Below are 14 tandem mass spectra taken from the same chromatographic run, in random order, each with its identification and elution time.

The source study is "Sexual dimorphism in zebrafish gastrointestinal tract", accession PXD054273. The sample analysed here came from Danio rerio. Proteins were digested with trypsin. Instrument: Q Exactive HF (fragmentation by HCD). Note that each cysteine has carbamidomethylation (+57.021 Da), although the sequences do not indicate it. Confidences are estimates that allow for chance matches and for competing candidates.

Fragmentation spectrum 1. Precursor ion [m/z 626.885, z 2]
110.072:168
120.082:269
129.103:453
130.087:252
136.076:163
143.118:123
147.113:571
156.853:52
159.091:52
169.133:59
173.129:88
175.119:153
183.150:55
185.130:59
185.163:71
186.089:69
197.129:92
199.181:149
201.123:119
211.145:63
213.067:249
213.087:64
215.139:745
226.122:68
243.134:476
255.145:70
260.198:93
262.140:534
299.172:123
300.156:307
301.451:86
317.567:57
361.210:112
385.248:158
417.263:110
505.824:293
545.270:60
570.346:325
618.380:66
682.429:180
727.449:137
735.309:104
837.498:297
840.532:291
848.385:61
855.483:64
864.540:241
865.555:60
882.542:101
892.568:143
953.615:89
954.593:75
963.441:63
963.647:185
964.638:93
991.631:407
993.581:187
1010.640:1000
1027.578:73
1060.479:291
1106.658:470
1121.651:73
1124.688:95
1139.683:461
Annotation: 147.113 y1, 262.140 y2, 361.210 y3, 727.449 y6, 840.532 y7, 953.615 y8, 1010.640 y9, 505.824 y9^2, 1139.683 y10, 570.346 y10^2, 243.134 b2, 300.156 b3, 682.429 b6, 892.568 b8, 991.631 b9, 1106.658 b10, 129.103 y1-H2O, 130.087 y1-NH3, 215.139 a2, 618.380 prec-NH3^2, 183.150 internal-PL-CO, 211.145 internal-PL
Candidate: IEGLLRPLVDK [99%]
RT (min): 51.1

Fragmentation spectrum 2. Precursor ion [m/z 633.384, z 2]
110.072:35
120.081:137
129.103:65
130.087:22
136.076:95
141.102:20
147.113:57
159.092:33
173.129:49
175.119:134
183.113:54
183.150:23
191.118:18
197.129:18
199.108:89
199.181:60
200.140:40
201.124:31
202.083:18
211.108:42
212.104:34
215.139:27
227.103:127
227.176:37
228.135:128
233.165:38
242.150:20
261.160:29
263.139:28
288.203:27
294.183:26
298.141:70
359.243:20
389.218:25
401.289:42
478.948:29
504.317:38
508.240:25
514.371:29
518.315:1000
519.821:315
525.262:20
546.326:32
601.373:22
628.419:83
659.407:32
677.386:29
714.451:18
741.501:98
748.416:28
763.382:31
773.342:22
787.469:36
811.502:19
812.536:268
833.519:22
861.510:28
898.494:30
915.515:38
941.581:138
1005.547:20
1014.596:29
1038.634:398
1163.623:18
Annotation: 175.119 y1, 288.203 y2, 401.289 y3, 514.371 y4, 628.419 y5, 741.501 y6, 812.536 y7, 941.581 y8, 1038.634 y9, 519.821 y9^2, 228.135 b2, 525.262 b5, 211.108 b2-NH3, 508.240 b5-NH3, 200.140 a2, 298.141 internal-PEA
Candidate: INPEALNLLIR [99%]
RT (min): 71.5

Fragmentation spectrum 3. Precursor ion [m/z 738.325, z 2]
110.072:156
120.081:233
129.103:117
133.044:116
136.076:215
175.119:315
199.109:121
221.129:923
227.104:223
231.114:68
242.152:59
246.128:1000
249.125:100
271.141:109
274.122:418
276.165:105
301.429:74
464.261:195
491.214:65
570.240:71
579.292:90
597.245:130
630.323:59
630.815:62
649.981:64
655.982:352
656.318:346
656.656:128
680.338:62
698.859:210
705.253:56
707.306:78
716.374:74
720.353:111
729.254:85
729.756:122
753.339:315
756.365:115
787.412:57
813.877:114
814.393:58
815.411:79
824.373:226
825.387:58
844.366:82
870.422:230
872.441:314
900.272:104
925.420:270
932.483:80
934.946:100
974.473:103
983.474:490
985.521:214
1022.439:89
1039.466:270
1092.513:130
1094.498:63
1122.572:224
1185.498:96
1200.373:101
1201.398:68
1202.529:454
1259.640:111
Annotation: 175.119 y1, 597.245 y4, 753.339 y6, 824.373 y7, 925.420 y8, 1039.466 y9, 1202.529 y10, 274.122 b2, 1022.439 y9-NH3, 1185.498 y10-NH3, 133.044 a1, 246.128 a2, 120.081 imm F, 136.076 imm Y
Candidate: CIYNTAGVFCDR [99%]
Probably co-isolated: TFPELDDHHHLGHVDAAFR (3+, m/z 738.69): 249.125 b2, 464.261 y4, 579.292 y5, 872.441 y8, 985.521 y9, 1259.640 y11
RT (min): 51.0

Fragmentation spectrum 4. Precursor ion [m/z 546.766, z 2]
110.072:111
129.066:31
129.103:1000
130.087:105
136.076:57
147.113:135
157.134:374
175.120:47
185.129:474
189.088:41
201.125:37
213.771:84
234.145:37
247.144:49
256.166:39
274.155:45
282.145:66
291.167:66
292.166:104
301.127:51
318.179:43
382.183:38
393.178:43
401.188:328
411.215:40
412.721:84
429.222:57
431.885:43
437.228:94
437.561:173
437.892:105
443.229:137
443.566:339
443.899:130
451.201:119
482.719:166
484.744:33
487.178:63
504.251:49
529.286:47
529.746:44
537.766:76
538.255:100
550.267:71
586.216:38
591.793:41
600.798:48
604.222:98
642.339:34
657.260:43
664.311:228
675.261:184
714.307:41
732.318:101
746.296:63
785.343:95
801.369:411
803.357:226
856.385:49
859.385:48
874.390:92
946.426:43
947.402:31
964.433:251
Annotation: 147.113 y1, 234.145 y2, 291.167 y3, 451.201 y4, 550.267 y5, 664.311 y6, 801.369 y7, 401.188 y7^2, 964.433 y8, 482.719 y8^2, 292.166 b2, 429.222 b3, 642.339 b5, 859.385 b7, 946.426 b8, 129.103 y1-H2O, 130.087 y1-NH3, 947.402 y8-NH3, 274.155 b2-H2O, 411.215 b3-H2O, 785.343 b6-NH3, 393.178 b6-NH3^2, 537.766 prec-H2O^2, 538.255 prec-NH3^2, 110.072 imm H, 136.076 imm Y
Candidate: KYHNVCGSK [99%]
RT (min): 5.4

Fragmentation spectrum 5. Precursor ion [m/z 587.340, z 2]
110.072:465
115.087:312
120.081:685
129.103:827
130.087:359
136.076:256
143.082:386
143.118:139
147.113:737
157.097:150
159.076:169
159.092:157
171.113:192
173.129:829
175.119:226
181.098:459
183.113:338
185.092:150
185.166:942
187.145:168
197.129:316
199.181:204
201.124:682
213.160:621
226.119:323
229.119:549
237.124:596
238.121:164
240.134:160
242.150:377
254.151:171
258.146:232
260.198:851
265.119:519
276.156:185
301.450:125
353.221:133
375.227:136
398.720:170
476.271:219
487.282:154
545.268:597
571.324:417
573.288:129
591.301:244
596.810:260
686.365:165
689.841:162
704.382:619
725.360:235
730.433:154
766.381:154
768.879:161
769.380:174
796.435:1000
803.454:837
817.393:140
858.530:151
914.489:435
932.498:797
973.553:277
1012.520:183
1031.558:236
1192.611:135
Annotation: 147.113 y1, 260.198 y2, 375.227 y3, 730.433 y6, 858.530 y7, 973.553 y8, 487.282 y8^2, 201.124 b2, 573.288 b5, 686.365 b6, 914.489 b8, 129.103 y1-H2O, 130.087 y1-NH3, 183.113 b2-H2O, 173.129 a2
Candidate: SLDKEILDLK [99%]
Probably co-isolated: AAVEVLDSIEK (2+, m/z 587.32): 143.082 b2, 242.150 b3, 276.156 y2, 476.271 y4, 591.301 y5, 704.382 y6, 803.454 y7, 932.498 y8, 1031.558 y9
RT (min): 49.3

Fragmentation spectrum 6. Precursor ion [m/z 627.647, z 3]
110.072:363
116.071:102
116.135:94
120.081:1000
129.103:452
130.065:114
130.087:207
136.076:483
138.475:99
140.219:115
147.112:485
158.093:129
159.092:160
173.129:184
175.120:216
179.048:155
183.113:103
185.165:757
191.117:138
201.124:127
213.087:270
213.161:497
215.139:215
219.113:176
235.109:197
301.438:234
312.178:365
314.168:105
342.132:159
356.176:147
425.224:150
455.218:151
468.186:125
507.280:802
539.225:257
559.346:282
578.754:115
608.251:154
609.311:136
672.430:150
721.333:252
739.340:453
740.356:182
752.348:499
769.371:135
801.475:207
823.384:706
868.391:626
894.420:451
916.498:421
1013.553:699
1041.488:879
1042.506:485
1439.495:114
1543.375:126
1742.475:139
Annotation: 147.112 y1, 559.346 y5, 672.430 y6, 801.475 y7, 916.498 y8, 1013.553 y9, 507.280 y9^2, 468.186 b5, 539.225 b6, 739.340 b8, 868.391 b9, 129.103 y1-H2O, 130.087 y1-NH3, 608.251 b7-H2O, 721.333 b8-H2O, 342.132 internal-EPD, 455.218 internal-LEPD, 110.072 imm H
Candidate: GSDHAASLEPDELAELVK [99%]
RT (min): 68.4

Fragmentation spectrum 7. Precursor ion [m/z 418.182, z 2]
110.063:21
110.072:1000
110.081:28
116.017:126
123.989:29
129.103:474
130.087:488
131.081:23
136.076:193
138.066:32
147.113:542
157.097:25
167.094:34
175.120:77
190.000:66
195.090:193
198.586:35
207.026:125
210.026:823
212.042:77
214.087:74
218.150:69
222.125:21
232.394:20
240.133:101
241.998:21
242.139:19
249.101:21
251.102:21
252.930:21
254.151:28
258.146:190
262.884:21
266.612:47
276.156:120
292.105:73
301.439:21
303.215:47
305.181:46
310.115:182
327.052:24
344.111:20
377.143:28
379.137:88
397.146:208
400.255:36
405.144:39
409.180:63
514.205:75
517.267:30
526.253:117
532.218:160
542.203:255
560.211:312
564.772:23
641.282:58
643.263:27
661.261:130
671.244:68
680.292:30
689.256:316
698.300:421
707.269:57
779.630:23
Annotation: 147.113 y1, 276.156 y2, 526.253 y4, 641.282 y5, 698.300 y6, 195.090 b2, 310.115 b3, 397.146 b4, 560.211 b5, 689.256 b6, 129.103 y1-H2O, 130.087 y1-NH3, 258.146 y2-H2O, 680.292 y6-H2O, 292.105 b3-H2O, 379.137 b4-H2O, 542.203 b5-H2O, 671.244 b6-H2O, 167.094 a2, 532.218 a5, 661.261 a6, 409.180 prec-H2O^2, 251.102 internal-SY, 110.072 imm H, 136.076 imm Y
Candidate: HGDSYEK [99%]
RT (min): 1.0

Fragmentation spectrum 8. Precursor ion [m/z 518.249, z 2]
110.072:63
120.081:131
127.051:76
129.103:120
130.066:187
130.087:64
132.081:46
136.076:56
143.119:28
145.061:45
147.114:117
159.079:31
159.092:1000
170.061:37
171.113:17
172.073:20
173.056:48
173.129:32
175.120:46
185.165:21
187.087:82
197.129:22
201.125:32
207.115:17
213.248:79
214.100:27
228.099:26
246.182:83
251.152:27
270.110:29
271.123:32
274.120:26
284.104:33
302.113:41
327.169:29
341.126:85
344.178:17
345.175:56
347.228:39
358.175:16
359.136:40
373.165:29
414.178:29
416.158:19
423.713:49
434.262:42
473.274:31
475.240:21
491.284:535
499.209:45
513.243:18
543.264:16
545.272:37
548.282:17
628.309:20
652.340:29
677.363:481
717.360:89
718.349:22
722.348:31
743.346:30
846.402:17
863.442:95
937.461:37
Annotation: 147.114 y1, 246.182 y2, 347.228 y3, 434.262 y4, 491.284 y5, 677.363 y6, 863.442 y7, 173.056 b2, 359.136 b3, 129.103 y1-H2O, 130.087 y1-NH3, 473.274 y5-H2O, 423.713 y7-NH3^2, 341.126 b3-H2O, 145.061 a2, 173.129 internal-TV-CO, 201.125 internal-TV, 274.120 internal-DW-CO, 302.113 internal-DW, 345.175 internal-WW-CO, 373.165 internal-WW, 159.092 imm W
Candidate: GDWWGSTVK [99%]
RT (min): 49.0

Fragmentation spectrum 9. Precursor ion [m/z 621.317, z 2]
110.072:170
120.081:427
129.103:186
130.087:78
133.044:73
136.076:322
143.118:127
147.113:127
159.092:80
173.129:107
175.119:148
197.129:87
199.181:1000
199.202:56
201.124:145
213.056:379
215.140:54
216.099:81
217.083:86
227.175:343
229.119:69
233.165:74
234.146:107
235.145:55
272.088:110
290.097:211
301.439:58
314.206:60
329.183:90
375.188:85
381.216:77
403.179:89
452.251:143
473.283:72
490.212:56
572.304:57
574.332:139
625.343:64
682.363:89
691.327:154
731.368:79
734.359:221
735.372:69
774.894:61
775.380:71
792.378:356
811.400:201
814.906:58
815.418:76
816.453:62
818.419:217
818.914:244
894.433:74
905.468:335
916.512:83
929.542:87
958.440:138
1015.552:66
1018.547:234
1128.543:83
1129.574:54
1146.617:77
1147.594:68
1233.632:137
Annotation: 147.113 y1, 234.146 y2, 381.216 y3, 452.251 y4, 682.363 y6, 811.400 y7, 958.440 y8, 1128.543 y10, 691.327 b6, 129.103 y1-H2O, 130.087 y1-NH3, 143.118 a2, 120.081 imm F
Candidate: LGLM[Oxidation]EMVAFSK [99%]
RT (min): 68.3

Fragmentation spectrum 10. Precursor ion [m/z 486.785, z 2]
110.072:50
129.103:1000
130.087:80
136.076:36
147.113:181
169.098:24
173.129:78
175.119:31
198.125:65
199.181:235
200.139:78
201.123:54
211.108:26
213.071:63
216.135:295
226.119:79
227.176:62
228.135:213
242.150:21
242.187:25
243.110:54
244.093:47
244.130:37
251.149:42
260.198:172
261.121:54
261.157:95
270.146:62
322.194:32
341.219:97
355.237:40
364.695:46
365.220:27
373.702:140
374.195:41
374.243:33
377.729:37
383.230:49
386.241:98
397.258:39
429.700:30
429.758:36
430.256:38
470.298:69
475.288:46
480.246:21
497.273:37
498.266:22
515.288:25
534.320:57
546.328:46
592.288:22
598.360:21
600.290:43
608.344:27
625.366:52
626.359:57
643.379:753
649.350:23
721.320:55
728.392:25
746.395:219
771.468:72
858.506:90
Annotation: 147.113 y1, 260.198 y2, 397.258 y3, 534.320 y4, 649.350 y5, 746.395 y6, 373.702 y6^2, 227.176 b2, 129.103 y1-H2O, 130.087 y1-NH3, 242.187 y2-H2O, 728.392 y6-H2O, 364.695 y6-H2O^2, 199.181 a2, 600.290 internal-PDHHL, 110.072 imm H
Candidate: IIPDHHLK [99%]
Probably co-isolated: LSKPATLNK (2+, m/z 486.30): 201.123 b2, 261.157 y2, 374.243 y3, 475.288 y4, 546.328 y5, 598.360 b6, 643.379 y6, 858.506 y8
RT (min): 9.0

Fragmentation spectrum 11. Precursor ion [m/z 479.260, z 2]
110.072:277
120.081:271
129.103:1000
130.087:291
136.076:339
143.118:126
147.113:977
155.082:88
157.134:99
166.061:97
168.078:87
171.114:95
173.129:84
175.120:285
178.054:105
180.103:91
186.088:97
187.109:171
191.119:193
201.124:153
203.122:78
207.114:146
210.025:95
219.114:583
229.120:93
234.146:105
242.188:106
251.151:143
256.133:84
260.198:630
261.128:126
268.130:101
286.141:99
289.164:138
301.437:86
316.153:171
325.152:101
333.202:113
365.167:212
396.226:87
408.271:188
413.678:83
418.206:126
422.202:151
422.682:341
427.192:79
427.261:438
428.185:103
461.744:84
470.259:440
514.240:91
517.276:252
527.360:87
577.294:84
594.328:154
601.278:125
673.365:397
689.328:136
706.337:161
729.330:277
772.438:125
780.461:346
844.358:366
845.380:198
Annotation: 175.120 y1, 289.164 y2, 418.206 y3, 517.276 y4, 673.365 y6, 772.438 y7, 186.088 b2, 168.078 b2-H2O, 268.130 b3-NH3, 325.152 b4-NH3, 470.259 prec-H2O^2
Candidate: QGVGVVENR [99%]
RT (min): 11.3

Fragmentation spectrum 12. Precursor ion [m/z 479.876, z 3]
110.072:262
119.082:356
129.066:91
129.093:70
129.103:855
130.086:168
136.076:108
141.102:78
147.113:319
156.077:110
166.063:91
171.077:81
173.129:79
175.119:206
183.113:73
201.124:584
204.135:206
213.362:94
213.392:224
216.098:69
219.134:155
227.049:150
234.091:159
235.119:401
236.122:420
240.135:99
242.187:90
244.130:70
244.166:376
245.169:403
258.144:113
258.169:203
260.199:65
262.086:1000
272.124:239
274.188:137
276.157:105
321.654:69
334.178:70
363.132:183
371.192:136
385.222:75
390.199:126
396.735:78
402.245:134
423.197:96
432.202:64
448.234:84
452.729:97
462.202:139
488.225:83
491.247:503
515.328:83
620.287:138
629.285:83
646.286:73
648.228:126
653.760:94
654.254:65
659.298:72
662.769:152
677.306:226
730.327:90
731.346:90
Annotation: 147.113 y1, 276.157 y2, 390.199 y3, 491.247 y4, 620.287 y5, 677.306 y6, 662.769 y11^2, 242.187 b2, 646.286 b5, 129.103 y1-H2O, 130.086 y1-NH3, 258.144 y2-H2O, 659.298 y6-H2O, 653.760 y11-H2O^2, 654.254 y11-NH3^2
Candidate: LKECDDGETNEK [99%]
RT (min): 7.3

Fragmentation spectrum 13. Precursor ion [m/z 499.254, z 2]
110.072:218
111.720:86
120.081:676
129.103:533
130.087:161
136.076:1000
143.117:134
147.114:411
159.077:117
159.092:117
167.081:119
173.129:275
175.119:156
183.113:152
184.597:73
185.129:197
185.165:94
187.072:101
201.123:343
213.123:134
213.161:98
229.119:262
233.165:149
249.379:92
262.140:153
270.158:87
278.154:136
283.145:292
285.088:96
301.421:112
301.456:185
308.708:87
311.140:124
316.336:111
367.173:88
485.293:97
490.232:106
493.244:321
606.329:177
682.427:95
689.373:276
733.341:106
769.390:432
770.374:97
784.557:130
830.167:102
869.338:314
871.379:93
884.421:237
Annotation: 147.114 y1, 278.154 y2, 493.244 y4, 606.329 y5, 769.390 y6, 884.421 y7, 229.119 b2, 129.103 y1-H2O, 130.087 y1-NH3, 201.123 a2, 136.076 imm Y
Candidate: LDYLSQMK [99%]
RT (min): 41.1

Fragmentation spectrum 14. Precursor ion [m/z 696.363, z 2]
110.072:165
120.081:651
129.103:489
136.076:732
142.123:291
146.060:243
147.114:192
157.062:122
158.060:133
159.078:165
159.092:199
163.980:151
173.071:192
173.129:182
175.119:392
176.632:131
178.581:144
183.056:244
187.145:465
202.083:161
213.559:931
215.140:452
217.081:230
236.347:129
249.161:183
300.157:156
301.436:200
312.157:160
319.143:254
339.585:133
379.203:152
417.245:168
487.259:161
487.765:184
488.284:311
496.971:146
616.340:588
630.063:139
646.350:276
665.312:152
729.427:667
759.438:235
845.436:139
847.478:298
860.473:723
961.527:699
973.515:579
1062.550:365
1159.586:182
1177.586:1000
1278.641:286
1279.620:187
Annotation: 175.119 y1, 417.245 y3, 488.284 y4, 616.340 y5, 729.427 y6, 860.473 y7, 961.527 y8, 1062.550 y9, 1177.586 y10, 1278.641 y11, 215.140 b2, 1159.586 y10-H2O, 312.157 b3-H2O, 187.145 a2, 217.081 internal-TD
Candidate: ITDTTMLQAIER [99%]
RT (min): 62.3